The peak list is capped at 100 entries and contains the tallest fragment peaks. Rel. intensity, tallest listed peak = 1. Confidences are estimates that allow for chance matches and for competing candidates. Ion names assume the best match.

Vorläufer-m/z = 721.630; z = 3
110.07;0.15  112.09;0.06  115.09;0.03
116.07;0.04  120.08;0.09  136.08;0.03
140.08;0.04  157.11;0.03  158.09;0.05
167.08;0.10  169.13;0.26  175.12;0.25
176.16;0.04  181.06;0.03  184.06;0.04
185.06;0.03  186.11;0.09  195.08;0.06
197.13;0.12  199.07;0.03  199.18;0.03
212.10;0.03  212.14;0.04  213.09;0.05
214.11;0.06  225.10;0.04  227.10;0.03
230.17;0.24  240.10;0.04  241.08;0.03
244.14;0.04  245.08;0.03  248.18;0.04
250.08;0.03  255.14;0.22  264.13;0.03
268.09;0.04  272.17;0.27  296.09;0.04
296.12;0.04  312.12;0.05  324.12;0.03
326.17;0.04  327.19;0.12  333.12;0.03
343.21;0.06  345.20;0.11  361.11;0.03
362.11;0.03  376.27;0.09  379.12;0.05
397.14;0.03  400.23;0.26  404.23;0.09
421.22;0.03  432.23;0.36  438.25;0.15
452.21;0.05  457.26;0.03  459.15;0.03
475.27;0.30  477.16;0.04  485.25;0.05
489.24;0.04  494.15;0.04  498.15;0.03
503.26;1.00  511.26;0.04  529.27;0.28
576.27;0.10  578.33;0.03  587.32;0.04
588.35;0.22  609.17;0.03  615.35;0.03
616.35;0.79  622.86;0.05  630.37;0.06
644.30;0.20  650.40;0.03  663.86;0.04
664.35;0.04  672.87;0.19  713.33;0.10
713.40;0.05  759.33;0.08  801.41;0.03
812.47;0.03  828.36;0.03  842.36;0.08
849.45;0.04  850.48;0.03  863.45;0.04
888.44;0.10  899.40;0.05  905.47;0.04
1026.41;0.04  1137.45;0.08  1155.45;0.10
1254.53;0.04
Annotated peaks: 112.09 (Imm-R-NH3); 157.11 (y1-H2O); 158.09 (y1-NH3); 169.13 (internal-PV-CO); 175.12 (y1); 197.13 (internal-PV); 230.17 (cleaved tag); 245.08 (internal-DE); 255.14 (y2-NH3); 272.17 (y2); 326.17 (internal-PVE); 343.21 (y3); 345.20 (b1); 400.23 (y4); 404.23 (a2); 432.23 (b2); 475.27 (a3); 485.25 (b3-H2O); 503.26 (b3); 511.26 (y5-H2O); 529.27 (y5); 588.35 (a4); 616.35 (b4); 644.30 (y6); 713.40 (b5); 759.33 (y7); 812.47 (b6); 842.36 (y8-H3PO4)
Likeliest peptide: [TMT6plex]-DSAIPVES[Phospho]DT[Phospho]DDEGAPR [0.99]
Modifications: a TMT 6/10/11-plex tag on the N-terminus, phosphorylation on S8 and phosphorylation on T10
Elemental formula: C79[13C]4H134N21[15N]O41P2
Bonds covered: 13 of 16
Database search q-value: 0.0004
Order not fixed by the main ion series: E7-T10

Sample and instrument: The material is from Homo sapiens. Protease: trypsin. Acquisition was done on Q Exactive.